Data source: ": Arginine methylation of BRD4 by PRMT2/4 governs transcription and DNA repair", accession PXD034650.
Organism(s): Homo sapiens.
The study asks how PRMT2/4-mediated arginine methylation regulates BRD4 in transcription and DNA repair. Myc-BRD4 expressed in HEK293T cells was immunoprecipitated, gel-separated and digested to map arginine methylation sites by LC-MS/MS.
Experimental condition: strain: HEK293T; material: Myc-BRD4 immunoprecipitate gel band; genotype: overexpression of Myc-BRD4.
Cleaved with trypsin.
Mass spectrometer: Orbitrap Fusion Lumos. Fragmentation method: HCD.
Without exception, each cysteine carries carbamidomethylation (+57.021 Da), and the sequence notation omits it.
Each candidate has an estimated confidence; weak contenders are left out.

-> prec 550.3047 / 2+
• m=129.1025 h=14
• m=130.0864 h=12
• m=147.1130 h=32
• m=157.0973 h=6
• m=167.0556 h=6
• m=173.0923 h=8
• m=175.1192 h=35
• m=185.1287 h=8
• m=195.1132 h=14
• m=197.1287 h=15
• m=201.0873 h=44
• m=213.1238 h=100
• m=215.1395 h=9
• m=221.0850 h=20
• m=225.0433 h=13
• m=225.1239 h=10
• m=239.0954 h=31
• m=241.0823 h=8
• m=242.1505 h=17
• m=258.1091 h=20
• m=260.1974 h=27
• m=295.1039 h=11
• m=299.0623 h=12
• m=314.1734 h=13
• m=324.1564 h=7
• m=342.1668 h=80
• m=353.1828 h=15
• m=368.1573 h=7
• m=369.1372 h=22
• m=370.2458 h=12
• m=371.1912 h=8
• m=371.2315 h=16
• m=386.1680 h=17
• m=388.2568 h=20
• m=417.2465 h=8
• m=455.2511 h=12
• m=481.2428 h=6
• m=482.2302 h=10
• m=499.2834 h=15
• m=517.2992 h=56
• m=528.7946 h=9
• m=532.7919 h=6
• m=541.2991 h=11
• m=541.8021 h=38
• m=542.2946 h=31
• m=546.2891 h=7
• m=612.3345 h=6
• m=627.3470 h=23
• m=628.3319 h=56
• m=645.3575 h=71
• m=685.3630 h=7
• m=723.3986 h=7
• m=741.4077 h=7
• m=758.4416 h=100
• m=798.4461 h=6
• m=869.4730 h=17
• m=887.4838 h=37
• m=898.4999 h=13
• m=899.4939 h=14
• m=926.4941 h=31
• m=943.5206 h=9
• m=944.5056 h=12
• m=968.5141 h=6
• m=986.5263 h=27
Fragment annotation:
y1 +K 147.1130
y2 +L 260.1974
y3 +Q 388.2568
y4 +E 517.2992
y5 +Q 645.3575
y6 +L 758.4416
y7 +E 887.4838
b2 +(fo)-LA 213.1238
b3 +E 342.1668
b4 +L 455.2511
y1-H2O 129.1025
y1-NH3 130.0864
y3-H2O 370.2458
y3-NH3 371.2315
y4-H2O 499.2834
y5-H2O 627.3470
y5-NH3 628.3319
y7-H2O 869.4730
b2-H2O 195.1132
b3-H2O 324.1564
a2 185.1287
a3 314.1734
parent-H2O^2 541.2991
internal AE-CO 173.0923
internal AE 201.0873
internal LQ 242.1505
internal QE 258.1091
internal ELQ-H2O 353.1828
internal QEQ-H2O 368.1573
internal ELQ 371.1912
internal QEQ 386.1680
Best match: (fo)-LAELQEQLK
Estimated probability: 75%
Runners-up: anything else (confidence 25%)